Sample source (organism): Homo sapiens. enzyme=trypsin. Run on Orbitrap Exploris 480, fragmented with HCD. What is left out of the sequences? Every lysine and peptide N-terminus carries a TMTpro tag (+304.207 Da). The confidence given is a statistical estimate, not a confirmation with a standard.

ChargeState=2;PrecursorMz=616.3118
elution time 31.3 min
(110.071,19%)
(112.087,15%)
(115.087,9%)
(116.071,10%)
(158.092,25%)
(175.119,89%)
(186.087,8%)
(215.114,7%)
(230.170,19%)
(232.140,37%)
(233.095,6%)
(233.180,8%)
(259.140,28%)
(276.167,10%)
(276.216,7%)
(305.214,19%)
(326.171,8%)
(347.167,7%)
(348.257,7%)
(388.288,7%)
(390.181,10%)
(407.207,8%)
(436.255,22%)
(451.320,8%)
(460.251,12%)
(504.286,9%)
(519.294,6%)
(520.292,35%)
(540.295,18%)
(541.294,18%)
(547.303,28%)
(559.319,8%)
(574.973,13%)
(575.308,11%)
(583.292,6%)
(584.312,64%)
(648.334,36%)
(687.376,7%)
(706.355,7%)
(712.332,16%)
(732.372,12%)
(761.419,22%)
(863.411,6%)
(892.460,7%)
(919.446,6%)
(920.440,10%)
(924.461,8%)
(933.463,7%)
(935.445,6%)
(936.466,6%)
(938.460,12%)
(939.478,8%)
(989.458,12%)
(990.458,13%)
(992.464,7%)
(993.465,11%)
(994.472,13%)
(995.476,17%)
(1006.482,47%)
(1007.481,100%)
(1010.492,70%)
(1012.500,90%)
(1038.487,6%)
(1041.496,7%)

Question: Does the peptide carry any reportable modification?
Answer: Reportable modification: yes; oxidation on M2.

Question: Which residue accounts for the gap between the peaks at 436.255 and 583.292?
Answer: Gap of 147.037 observed, consistent with residue mass 147.035 for methionine (M) with oxidation.

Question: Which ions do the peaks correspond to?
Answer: 112.09 (immonium R-NH3), 158.09 (y1-NH3), 175.12 (y1), 259.14 (y2-NH3), 276.17 (y2), 305.21 (intact tag), 390.18 (y3-NH3), 407.21 (y3), 436.26 (b1), 519.29 (b2-CH4SO), 520.29 (y4), 583.29 (b2), 584.31 (precursor-CH4SO++), 648.33 (b3-CH4SO), 712.33 (b3), 732.37 (y6-CH4SO), 761.42 (b4-CH4SO), 892.46 (b5-CH4SO)

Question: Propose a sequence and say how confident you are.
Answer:
#1 MM[Oxidation]EIMTR, high, 98%

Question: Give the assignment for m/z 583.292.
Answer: m/z 583.292 corresponds to b2, i.e. the first 2 residues (MM), charge 1+.

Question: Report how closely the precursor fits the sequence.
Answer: The calculated m/z equals 616.3120; accordingly, the error equals -0.4 ppm.

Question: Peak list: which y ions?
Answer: y1, y2, y3 and y4.